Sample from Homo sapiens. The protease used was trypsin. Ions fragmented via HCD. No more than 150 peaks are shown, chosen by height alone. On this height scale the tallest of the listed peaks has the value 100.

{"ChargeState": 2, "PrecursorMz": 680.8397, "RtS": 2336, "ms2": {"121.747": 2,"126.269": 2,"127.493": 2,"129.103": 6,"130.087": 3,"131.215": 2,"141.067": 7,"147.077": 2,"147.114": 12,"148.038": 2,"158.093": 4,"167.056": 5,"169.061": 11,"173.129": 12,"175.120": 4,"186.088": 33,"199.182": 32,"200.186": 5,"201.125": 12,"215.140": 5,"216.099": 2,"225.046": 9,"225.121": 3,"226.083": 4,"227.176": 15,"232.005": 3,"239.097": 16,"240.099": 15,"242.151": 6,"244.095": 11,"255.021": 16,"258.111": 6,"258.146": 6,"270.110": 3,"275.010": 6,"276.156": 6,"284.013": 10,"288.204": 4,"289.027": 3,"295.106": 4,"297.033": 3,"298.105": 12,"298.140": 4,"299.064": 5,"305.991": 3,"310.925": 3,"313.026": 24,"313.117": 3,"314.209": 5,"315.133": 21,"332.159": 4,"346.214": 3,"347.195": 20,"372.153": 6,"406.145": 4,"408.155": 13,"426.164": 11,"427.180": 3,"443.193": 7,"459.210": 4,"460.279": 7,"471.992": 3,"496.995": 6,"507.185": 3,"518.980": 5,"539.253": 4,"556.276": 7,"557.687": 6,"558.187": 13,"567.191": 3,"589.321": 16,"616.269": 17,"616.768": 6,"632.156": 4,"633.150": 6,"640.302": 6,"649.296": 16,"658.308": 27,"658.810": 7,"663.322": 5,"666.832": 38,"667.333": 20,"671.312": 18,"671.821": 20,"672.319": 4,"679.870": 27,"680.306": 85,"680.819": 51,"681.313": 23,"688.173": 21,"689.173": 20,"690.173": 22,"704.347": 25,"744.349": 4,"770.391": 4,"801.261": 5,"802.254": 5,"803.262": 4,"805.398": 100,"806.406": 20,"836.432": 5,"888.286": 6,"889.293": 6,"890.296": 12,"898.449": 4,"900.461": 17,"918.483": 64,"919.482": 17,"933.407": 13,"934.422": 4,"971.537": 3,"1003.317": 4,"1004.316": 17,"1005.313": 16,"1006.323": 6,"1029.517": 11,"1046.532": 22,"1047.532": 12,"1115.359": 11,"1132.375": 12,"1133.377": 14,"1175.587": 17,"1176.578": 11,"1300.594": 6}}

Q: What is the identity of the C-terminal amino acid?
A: That is lysine (K).

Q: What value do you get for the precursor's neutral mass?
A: 1359.665 Da; that is (m/z − 1.00728) times 2.

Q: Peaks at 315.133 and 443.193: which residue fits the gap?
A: The match is glutamine (Q): gap 128.060, residue mass 128.059.

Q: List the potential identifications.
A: ANEQLTDELAQ(deam)K
Probability: 0.99

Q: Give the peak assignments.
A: {"805.398": "y7", "918.483": "y8", "186.088": "b2", "704.347": "y6", "315.133": "b3", "347.195": "y3", "806.406": "y7 M+1", "919.482": "y8 M+1", "1175.587": "y10", "589.321": "y5", "240.099": "EQ-H2O internal", "147.114": "y1", "298.105": "b3-NH3", "244.095": "NE internal", "426.164": "b4-NH3", "169.061": "b2-NH3", "1029.517": "y9-NH3", "556.276": "b5", "443.193": "b4", "460.279": "y4", "242.151": "QL internal", "258.146": "y2-H2O", "372.153": "NEQ internal", "129.103": "y1-H2O", "258.111": "EQ internal", "276.156": "y2", "640.302": "b6-NH3", "215.140": "LT internal", "158.093": "a2", "226.083": "NE-H2O internal", "459.210": "LTDE internal", "539.253": "b5-NH3", "130.087": "y1-NH3", "216.099": "NE-CO internal"}

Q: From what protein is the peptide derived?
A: Kinesin heavy chain isoform 5C (KIF5C, O60282), residues 511 to 522.

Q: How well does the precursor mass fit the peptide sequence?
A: Referenced to the computed m/z of 680.8332, the error is +9.6 ppm.

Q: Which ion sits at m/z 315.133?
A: Peak m/z 315.133 -> b3: the first 3 residues (ANE), charge 1+.